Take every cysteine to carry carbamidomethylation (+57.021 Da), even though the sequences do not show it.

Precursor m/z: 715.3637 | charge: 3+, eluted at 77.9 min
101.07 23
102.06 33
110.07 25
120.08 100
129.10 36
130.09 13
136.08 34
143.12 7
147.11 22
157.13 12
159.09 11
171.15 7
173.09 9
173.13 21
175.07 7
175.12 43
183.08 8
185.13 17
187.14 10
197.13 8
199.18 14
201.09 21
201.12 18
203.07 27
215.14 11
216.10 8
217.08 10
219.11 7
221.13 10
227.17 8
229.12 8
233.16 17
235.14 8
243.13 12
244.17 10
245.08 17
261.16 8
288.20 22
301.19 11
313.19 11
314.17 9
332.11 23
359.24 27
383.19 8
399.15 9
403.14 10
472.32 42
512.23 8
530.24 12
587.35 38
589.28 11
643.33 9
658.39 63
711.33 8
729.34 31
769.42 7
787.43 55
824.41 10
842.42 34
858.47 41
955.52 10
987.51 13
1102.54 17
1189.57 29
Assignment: IAQSEAELISDEAQ[Deamidated]ADLALR - 99%
PTMs: deamidation on Q14 | Error: +2.2 ppm | Bonds covered: 15 of 19 | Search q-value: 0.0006 | Protein match: Unconventional myosin-VI (MYO6, Q9UM54) | Location: 1016-1035 | Protein's organism: Homo sapiens | Precursor neutral mass: 2143.069 Da | Stretches of unproven order: I1-A2, S4-E7
Fragment ions:
imm. Q: 101.07
imm. E: 102.06
a2: 157.13
int EA-CO: 173.09
int IS-CO: 173.13
int SD-CO: 175.07
y1: 175.12
int EA-H2O: 183.08
b2: 185.13
int LI-CO: 199.18
int EA: 201.09
int IS: 201.12
int SD: 203.07
int EL-CO: 215.14
int QS: 216.10
int SE: 217.08
int LI: 227.17
int DL: 229.12
int EL: 243.13
int DE: 245.08
y2: 288.20
b3: 313.19
int AEL: 314.17
int SDE: 332.11
y3: 359.24
b4-NH3: 383.19
int SDEA: 403.14
y4: 472.32
b5-NH3: 512.23
y5: 587.35
y6: 658.39
b7-H2O: 711.33
b7: 729.34
y7-H2O: 769.42
y7: 787.43
b8-H2O: 824.41
b8: 842.42
y8: 858.47
b9: 955.52
y9: 987.51
y10: 1102.54
y11: 1189.57

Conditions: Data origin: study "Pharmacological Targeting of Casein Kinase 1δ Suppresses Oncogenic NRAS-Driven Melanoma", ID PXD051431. The sample derives from Homo sapiens. Conditions of this sample: material: cells; treatment: bait: FLAG-S-USP46; extract: tandem affinity purification (anti-FLAG then S-protein). Peptides were produced with trypsin as the protease. Measured on Q Exactive (HCD).